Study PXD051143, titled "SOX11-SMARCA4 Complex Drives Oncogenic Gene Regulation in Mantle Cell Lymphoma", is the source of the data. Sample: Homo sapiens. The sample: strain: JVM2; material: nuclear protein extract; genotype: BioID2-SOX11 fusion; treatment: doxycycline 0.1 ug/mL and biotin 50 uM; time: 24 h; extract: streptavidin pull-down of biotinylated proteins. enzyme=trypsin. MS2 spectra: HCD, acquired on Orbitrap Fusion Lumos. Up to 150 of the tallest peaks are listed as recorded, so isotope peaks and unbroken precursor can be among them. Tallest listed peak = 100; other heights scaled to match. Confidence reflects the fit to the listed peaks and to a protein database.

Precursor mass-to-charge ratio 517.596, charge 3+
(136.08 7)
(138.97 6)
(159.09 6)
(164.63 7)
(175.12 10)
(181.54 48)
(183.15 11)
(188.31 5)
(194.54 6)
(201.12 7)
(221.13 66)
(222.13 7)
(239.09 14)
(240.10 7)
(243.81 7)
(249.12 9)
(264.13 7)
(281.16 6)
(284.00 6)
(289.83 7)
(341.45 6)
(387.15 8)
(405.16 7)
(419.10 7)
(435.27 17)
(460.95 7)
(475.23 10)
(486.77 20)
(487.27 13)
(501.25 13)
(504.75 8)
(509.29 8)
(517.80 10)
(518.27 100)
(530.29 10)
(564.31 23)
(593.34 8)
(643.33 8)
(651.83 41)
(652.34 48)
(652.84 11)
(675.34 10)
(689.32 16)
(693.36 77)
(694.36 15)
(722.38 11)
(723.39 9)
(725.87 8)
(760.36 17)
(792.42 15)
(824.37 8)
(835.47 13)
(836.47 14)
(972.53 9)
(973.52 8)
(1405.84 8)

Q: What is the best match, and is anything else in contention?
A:
  TFGWSHLEALFSR: 99%

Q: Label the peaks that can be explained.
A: imm. W at 159.09 | y1 at 175.12 | a2 at 221.13 | a2 13C at 222.13 | b2 at 249.12 | y8++ at 486.77 | y8++ 13C at 487.27 | y9++ at 530.29 | y5 at 593.34 | y11++ at 651.83 | y11++ 13C at 652.34 | y11++ 13C2 at 652.84 | y6 at 722.38 | y6 13C at 723.39 | y7 at 835.47 | y8 at 972.53 | y8 13C at 973.52